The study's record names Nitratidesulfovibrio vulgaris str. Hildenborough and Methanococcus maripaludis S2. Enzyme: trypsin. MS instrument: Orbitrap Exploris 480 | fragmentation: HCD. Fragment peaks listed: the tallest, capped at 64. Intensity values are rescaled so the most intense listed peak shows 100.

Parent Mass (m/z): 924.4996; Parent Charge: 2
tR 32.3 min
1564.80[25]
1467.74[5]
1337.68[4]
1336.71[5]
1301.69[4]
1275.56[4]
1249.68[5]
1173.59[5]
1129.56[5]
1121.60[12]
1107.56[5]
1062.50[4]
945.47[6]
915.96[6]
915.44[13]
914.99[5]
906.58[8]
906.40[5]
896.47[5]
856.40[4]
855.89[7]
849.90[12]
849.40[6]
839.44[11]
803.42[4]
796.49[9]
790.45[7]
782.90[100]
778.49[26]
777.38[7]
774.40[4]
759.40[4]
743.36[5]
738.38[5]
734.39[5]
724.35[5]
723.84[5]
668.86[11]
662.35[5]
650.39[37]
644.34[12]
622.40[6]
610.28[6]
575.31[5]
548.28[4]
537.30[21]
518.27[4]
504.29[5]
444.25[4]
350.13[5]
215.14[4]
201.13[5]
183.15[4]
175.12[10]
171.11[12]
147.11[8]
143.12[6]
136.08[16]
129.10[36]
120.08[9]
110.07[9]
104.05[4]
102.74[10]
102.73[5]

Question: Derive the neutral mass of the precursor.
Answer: 1846.985 Da, obtained as 2 × (m/z − 1.00728).

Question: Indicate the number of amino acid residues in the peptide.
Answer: Residues: 16.

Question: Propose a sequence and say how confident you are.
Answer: VAIPMSQGQFKIEMIR
Est. probability: 99%

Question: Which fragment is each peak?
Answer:
104.05  immonium M
120.08  immonium F
143.12  a2
171.11  b2
175.12  y1
548.28  y4
644.34  y5-NH3
668.86  y11 2+
774.40  y13-NH3 2+
782.90  y13 2+
839.44  y14 2+
1249.68  y10
1336.71  y11
1467.74  y12
1564.80  y13

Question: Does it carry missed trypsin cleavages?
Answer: 1 (after K11).

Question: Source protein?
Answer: H(2)/formate:CoB-CoM heterodisulfide,ferredoxin reductase subunit A (hdrA, Q6LWL2, Methanococcus maripaludis), residues 561 to 576.